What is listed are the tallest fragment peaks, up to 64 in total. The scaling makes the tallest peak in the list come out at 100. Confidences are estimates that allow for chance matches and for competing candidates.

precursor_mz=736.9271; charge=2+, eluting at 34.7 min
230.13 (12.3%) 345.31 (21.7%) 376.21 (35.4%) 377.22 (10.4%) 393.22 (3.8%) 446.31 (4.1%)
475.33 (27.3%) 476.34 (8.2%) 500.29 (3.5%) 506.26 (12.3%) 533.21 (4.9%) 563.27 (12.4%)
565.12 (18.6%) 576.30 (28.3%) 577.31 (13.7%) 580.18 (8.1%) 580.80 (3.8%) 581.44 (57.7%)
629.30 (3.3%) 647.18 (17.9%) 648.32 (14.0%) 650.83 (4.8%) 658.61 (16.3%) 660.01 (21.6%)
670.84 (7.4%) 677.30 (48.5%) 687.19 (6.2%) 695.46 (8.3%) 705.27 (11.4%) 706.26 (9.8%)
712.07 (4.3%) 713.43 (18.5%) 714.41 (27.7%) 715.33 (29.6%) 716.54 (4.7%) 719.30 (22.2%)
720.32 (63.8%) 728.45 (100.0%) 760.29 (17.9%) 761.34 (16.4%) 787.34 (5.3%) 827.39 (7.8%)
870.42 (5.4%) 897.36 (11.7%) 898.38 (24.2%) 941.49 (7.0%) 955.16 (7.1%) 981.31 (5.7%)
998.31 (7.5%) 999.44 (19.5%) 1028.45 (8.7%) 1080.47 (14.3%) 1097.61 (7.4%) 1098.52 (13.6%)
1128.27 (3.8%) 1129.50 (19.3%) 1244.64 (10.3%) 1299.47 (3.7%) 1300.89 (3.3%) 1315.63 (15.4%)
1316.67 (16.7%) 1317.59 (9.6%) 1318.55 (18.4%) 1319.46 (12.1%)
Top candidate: (+229.16)-DTSNLHTVK(+229.16) 99%
Modified residues: a TMT 6/10/11-plex tag on the N-terminus and a TMT 6/10/11-plex tag on K9 | Cleavages seen: 7 of 8 | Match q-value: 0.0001 | Organism: Mus musculus | Observed mass: 1471.840 Da | Order not shown by the fragments: D1-T2
Assignments:
376.21: y1
377.22: y1 iso1
446.31: b2
475.33: y2
476.34: y2 iso1
533.21: b3
576.30: y3
577.31: y3 iso1
629.30: b4-H2O
647.18: b4
695.46: y4-H2O
713.43: y4
760.29: b5
897.36: b6
981.31: b7-NH3
998.31: b7
1080.47: b8-NH3
1097.61: b8

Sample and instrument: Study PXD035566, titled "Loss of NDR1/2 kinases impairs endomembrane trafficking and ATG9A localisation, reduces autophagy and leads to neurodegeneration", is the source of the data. The sample was sourced from Mus musculus. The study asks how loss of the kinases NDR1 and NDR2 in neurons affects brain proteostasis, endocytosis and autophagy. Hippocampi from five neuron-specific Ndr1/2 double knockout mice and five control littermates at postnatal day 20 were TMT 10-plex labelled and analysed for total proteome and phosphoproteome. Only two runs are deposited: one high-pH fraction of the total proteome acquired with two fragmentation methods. The sample: strain: C57BL/6J background; material: hippocampus; time: postnatal day 20; extract: total proteome (phospho-enrichment flow-through), high-pH reversed-phase fraction; tmt mix: 5 control and 5 Ndr1/2 double knockout hippocampi; fraction: high-pH fraction 4. Protease for the digest: trypsin. Fragmentation by CID; spectra measured on Orbitrap Eclipse. Fragment masses are of low resolution, good to about 0.5 m/z.